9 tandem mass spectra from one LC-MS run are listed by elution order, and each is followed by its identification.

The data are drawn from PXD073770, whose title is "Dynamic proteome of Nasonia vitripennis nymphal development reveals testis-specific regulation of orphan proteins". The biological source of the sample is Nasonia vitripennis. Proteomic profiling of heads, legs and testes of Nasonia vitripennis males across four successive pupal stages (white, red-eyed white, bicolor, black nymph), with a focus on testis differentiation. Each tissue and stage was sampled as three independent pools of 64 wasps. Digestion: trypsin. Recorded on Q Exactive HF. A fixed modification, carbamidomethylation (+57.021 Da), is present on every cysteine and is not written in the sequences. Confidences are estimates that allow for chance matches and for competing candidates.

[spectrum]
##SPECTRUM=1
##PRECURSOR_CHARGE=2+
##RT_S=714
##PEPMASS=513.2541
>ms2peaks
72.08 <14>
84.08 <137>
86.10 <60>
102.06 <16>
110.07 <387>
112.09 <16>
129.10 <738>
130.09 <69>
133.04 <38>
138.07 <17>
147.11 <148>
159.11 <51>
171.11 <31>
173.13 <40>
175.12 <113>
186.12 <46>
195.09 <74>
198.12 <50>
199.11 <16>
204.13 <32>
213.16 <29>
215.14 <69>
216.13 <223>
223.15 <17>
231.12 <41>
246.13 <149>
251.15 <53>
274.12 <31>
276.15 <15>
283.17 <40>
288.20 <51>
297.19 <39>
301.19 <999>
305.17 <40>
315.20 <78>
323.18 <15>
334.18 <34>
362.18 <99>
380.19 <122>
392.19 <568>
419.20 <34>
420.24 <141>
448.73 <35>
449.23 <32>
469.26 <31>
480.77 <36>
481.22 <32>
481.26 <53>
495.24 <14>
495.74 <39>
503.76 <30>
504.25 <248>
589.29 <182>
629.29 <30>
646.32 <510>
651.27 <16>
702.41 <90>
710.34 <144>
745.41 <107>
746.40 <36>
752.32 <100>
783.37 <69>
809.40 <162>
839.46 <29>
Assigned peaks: 86.10 imm(L/I), 102.06 a1, 110.07 imm(H), 112.09 imm(R-NH3), 175.12 y1, 215.14 a2, 362.18 b3-H2O, 380.19 b3, 392.19 y7²⁺, 419.20 b4-H2O, 448.73 y8²⁺, 504.25 p-H2O²⁺, 589.29 y5, 629.29 y6-NH3, 646.32 y6, 783.37 y7
Proposed peptide: ELHGPTSER (very high)

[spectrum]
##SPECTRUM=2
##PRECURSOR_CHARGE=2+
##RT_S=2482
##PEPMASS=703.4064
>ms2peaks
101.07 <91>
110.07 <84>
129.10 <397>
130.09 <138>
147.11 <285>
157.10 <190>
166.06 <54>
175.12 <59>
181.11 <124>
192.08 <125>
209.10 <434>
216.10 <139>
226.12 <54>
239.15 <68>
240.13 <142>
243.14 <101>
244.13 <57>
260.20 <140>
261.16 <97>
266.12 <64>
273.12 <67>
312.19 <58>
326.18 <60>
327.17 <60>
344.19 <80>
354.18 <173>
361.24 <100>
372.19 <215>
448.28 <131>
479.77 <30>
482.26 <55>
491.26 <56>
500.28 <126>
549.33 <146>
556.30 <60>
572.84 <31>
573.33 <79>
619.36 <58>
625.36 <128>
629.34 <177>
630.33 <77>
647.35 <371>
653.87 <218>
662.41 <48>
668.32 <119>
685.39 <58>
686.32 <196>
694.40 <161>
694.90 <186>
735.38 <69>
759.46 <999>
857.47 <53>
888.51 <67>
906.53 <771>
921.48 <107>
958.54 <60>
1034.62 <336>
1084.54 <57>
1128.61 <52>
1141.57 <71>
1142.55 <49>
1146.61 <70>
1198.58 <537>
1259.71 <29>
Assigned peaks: 101.07 imm(Q), 129.10 a2, 130.09 y1-NH3, 147.11 y1, 157.10 b2, 216.10 internal SQ, 226.12 b3-H2O, 244.13 b3, 260.20 y2, 273.12 internal GSQ, 312.19 internal PLT, 344.19 a4, 354.18 b4-H2O, 361.24 y3, 372.19 b4, 448.28 y4, 479.77 b9²⁺, 491.26 internal SQKF, 500.28 b5, 549.33 y5, 572.84 y10-H2O²⁺, 573.33 y10-NH3²⁺, 619.36 a6, 625.36 y11²⁺, 629.34 b6-H2O, 647.35 b6, 653.87 y12²⁺, 662.41 y6, 694.40 p-H2O²⁺, 694.90 p-H2O²⁺ isotope, 759.46 y7, 888.51 y8-H2O, 906.53 y8, 958.54 b9, 1034.62 y9, 1128.61 b11-H2O, 1146.61 b11
Proposed peptide: VGSQKFPLTSTLK (very high)

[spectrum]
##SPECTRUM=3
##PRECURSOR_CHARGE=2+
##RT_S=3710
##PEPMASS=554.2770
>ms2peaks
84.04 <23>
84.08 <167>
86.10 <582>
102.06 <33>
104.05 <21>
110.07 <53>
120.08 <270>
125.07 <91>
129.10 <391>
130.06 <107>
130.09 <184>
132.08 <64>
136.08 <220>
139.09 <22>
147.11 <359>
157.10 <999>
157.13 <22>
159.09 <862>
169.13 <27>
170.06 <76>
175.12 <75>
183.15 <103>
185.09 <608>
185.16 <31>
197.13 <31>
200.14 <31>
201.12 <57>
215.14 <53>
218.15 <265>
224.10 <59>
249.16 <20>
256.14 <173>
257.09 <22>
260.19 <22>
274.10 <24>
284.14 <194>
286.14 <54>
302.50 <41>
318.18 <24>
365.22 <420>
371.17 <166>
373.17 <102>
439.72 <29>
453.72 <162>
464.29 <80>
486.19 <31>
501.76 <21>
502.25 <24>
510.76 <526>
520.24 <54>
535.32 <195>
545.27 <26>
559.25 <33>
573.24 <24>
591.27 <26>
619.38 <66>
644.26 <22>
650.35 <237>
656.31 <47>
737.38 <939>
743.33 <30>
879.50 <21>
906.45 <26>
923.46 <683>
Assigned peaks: 84.08 imm(K-NH3), 120.08 imm(F), 129.10 y1-H2O, 130.09 y1-NH3, 147.11 y1, 157.10 a2, 159.09 imm(W), 185.09 b2, 200.14 y2-H2O, 201.12 y2-NH3, 218.15 y2, 256.14 internal PW-CO, 274.10 internal SDA, 284.14 internal PW, 286.14 internal DAV, 318.18 internal AVF, 365.22 y3, 371.17 b3, 373.17 internal SDAV, 453.72 y8-NH3²⁺, 464.29 y4, 486.19 internal PWSD, 501.76 y9-H2O²⁺, 502.25 y9-NH3²⁺, 510.76 y9²⁺, 535.32 y5, 545.27 p-H2O²⁺, 644.26 b6, 650.35 y6, 737.38 y7, 743.33 b7, 923.46 y8
Proposed peptide: SPWSDAVFAK (very high)

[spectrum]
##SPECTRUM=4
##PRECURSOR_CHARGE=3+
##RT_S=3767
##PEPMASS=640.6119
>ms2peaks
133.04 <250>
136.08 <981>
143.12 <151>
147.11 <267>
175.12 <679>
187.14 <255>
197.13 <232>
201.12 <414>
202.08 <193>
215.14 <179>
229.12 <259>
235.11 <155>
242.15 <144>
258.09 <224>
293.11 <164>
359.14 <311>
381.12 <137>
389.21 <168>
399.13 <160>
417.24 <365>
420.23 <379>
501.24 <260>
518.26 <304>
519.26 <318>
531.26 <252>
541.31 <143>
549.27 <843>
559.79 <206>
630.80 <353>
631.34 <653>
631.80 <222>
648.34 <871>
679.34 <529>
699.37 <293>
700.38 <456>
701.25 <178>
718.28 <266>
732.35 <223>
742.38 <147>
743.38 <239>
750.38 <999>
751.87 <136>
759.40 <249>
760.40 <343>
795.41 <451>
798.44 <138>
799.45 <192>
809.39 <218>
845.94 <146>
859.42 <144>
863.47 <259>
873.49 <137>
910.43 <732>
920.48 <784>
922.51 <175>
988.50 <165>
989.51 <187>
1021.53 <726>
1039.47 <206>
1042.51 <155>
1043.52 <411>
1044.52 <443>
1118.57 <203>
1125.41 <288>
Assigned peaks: 133.04 imm(C(cam)), 136.08 imm(Y), 147.11 y1, 420.23 y3, 531.26 y4-H2O, 549.27 y4, 648.34 y5, 701.25 b6-NH3, 718.28 b6, 795.41 y6, 910.43 y7, 1039.47 y8, 1125.41 b9
Proposed peptide: DKEQGCYEDFVECLK (very high)
Looks chimeric with: CPTGLAFDIER (2+, m/z 639.81): 175.12 y1, 258.09 b2, 359.14 b3, 417.24 y3, 679.34 y5, 750.38 y6, 920.48 y8, 1021.53 y9

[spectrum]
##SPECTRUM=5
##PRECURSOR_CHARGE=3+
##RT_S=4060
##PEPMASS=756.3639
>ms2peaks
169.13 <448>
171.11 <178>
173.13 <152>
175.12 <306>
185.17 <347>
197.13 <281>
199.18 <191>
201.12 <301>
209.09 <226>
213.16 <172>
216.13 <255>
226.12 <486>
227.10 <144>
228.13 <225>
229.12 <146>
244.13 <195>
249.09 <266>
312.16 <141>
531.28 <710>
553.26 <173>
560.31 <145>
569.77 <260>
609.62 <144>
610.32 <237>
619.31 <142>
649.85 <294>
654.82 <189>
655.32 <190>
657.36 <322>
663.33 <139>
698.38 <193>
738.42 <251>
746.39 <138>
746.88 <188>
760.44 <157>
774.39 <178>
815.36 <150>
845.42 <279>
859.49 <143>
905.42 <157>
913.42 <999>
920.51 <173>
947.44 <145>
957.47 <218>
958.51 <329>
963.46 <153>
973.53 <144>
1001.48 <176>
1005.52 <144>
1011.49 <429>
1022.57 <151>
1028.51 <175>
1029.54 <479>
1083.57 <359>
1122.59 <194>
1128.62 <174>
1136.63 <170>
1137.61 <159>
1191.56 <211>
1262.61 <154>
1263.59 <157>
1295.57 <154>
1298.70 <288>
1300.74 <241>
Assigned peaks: 175.12 y1, 560.31 y4, 649.85 y10²⁺, 698.38 y11²⁺, 760.44 y6, 859.49 y7, 1005.52 y8-NH3, 1022.57 y8, 1298.70 y10
Proposed peptide: QDEDADPTPYLYVSLEQKR (high)

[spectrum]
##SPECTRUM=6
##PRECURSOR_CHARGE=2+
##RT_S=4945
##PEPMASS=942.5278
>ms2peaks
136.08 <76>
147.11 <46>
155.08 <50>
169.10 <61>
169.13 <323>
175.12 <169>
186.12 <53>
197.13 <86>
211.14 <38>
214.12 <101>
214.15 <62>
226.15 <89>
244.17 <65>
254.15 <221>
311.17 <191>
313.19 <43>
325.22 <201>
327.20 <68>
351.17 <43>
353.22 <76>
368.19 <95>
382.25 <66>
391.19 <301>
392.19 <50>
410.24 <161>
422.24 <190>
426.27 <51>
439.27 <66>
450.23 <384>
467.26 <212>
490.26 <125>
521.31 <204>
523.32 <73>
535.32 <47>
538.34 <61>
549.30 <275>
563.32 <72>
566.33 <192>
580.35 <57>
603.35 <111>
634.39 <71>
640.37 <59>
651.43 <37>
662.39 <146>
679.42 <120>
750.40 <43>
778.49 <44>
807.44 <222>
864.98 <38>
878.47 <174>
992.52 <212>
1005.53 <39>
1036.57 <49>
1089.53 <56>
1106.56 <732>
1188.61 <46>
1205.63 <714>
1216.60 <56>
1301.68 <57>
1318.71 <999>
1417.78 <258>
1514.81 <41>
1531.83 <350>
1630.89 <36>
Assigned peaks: 155.08 internal GP, 169.13 internal PV-CO, 175.12 y1, 186.12 internal VN-CO, 197.13 internal PV, 214.12 internal VN, 226.15 a3, 254.15 b3, 311.17 internal PVN, 313.19 internal VNV, 325.22 a4, 327.20 internal NVL, 353.22 b4, 368.19 internal GPVN, 391.19 y3, 410.24 internal PVNV, 426.27 internal VNVL, 439.27 a5, 450.23 b5-NH3, 467.26 b5, 490.26 y4, 523.32 internal PVNVL, 538.34 a6, 549.30 b6-NH3, 566.33 b6, 603.35 y5, 662.39 b7-NH3, 679.42 b7, 778.49 b8, 807.44 y7, 878.47 y8, 992.52 y9, 1089.53 y10-NH3, 1106.56 y10, 1188.61 y11-NH3, 1205.63 y11, 1301.68 y12-NH3, 1318.71 y12, 1417.78 y13, 1514.81 y14-NH3, 1531.83 y14, 1630.89 y15
Proposed peptide: VGPVNVLVNNAGFLVSER (high)

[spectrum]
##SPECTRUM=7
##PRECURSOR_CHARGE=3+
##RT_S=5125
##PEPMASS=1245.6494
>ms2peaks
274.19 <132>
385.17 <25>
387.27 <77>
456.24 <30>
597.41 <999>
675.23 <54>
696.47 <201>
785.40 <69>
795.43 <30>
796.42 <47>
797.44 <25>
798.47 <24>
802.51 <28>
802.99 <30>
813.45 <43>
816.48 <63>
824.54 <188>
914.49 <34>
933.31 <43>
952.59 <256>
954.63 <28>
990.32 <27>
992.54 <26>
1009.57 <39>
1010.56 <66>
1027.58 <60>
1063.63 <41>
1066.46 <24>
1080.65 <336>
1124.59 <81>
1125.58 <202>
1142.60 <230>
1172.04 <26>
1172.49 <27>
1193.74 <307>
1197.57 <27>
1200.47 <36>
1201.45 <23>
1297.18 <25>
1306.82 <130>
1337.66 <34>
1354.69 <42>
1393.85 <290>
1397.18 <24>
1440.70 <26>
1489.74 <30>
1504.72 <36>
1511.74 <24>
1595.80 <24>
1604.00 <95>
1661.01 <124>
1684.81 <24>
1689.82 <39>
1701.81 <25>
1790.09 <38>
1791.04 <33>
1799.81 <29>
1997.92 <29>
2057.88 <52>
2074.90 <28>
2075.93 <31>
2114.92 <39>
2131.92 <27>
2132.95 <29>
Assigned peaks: 274.19 y2, 387.27 y3, 456.24 internal PTTGV, 597.41 y5, 675.23 internal PDSMED, 696.47 y6, 795.43 b8-H2O, 796.42 b8-NH3, 802.51 y14²⁺, 813.45 b8, 824.54 y7, 914.49 b9, 952.59 y8, 1009.57 b10-H2O, 1010.56 b10-NH3, 1027.58 b10, 1063.63 y9-NH3, 1066.46 b20²⁺, 1080.65 y9, 1124.59 b11-H2O, 1125.58 b11-NH3, 1142.60 b11, 1193.74 y10, 1297.18 y23²⁺, 1306.82 y11, 1337.66 b13-NH3, 1354.69 b13, 1393.85 y12, 1604.00 y14, 1661.01 y15, 1701.81 b16, 1799.81 b17-NH3, 2057.88 b19-NH3, 2074.90 b19, 2114.92 b20-NH3, 2131.92 b20
Proposed peptide: QTKPTTGVTLDPDSMEDEEGPISLLQQQVPLIVR (very high)

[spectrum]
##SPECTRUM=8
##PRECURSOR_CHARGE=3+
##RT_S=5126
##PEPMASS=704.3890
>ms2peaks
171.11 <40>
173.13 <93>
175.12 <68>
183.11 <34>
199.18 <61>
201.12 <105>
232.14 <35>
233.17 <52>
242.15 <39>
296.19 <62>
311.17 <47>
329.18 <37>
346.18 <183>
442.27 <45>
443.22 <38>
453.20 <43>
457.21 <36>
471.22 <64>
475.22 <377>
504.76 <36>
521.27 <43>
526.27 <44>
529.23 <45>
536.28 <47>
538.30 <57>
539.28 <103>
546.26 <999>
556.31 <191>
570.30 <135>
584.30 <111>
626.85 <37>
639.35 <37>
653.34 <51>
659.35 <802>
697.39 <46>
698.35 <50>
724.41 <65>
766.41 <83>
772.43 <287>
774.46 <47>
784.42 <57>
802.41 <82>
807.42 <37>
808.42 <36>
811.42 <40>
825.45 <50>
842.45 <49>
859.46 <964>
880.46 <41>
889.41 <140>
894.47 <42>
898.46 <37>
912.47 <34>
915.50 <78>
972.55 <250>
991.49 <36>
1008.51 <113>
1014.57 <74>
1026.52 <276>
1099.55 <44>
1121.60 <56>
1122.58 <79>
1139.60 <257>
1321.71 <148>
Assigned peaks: 171.11 b2, 173.13 internal SL-CO, 175.12 y1, 183.11 internal SL-H2O, 201.12 internal SL, 232.14 y2, 242.15 b3, 311.17 b4-H2O, 329.18 b4, 346.18 y3, 442.27 b5, 457.21 y4-H2O, 471.22 internal PATSN, 475.22 y4, 529.23 y5-NH3, 538.30 b6-H2O, 539.28 b6-NH3, 546.26 y5, 556.31 b6, 584.30 internal PATSNL, 659.35 y6, 772.43 y7, 808.42 b9-NH3, 825.45 b9, 859.46 y8, 894.47 b10-H2O, 912.47 b10, 972.55 y9, 1008.51 b11-H2O, 1026.52 b11, 1121.60 b12-H2O, 1122.58 b12-NH3, 1139.60 b12, 1321.71 b14-H2O
Proposed peptide: IGASLNPATSNLLSLLAENGR (very high)

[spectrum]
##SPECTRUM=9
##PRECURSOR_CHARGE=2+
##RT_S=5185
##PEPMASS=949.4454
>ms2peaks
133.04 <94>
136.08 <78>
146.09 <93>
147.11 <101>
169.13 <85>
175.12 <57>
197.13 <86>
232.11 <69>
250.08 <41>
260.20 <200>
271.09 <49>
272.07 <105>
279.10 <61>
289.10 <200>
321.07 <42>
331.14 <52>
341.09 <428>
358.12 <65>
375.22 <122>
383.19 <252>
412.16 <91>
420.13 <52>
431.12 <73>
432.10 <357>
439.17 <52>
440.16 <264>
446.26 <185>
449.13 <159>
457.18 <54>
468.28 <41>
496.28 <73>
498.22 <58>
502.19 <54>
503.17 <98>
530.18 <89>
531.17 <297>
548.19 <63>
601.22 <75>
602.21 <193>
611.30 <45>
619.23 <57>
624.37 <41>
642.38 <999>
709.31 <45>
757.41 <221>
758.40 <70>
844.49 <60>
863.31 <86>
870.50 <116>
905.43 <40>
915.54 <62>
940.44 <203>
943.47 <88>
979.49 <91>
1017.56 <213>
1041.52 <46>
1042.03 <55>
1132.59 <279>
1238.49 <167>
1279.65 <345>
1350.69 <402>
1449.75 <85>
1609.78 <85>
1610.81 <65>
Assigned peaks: 133.04 imm(C(cam)), 147.11 y1, 169.13 internal PV-CO, 197.13 internal PV, 260.20 y2, 271.09 b2-H2O, 272.07 b2-NH3, 289.10 b2, 321.07 internal CC, 331.14 internal CVA, 375.22 y3, 383.19 internal DPVA, 420.13 internal CCV, 431.12 b3-H2O, 432.10 b3-NH3, 446.26 y4, 449.13 b3, 496.28 internal PVADL, 530.18 b4-H2O, 531.17 b4-NH3, 548.19 b4, 601.22 b5-H2O, 602.21 b5-NH3, 619.23 b5, 624.37 y6-H2O, 642.38 y6, 757.41 y7, 863.31 b7-H2O, 870.50 y8, 940.44 p-H2O²⁺, 1017.56 y9, 1132.59 y10, 1238.49 b10-H2O, 1279.65 y11, 1350.69 y12, 1449.75 y13, 1609.78 y14
Proposed peptide: QCCVAFDFLDPVADLK (very high)